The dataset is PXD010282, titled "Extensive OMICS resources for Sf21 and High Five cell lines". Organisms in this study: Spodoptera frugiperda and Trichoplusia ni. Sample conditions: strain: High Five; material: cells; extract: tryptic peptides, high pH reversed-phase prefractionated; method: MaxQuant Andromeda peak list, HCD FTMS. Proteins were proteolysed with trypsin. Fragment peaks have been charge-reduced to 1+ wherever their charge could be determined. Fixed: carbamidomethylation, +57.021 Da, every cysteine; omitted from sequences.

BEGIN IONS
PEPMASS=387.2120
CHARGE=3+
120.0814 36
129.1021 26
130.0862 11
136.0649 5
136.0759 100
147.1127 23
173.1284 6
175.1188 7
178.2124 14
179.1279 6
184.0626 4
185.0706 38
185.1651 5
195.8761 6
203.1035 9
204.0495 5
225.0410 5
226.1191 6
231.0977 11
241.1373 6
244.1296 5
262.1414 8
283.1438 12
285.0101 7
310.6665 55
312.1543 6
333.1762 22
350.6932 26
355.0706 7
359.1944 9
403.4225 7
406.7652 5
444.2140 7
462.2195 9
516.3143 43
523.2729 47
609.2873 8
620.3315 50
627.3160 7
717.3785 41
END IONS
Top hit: VTELPPPNHR
Certainty: strong
Also possible: nothing close
PTMs: none | Molecular formula: C51H82N16O15 | Calculated mass: 1158.6146 Da | Error: -0.3 ppm | Backbone bonds with an ion: 4 of 9
Fragment matches: a2 173.1284 | y1 175.1188 | y4^2 262.1414 | y5^2 310.6665 | b3-18 312.1543 | y6^2 359.1944 | y4 523.2729 | y5 620.3315 | y6 717.3785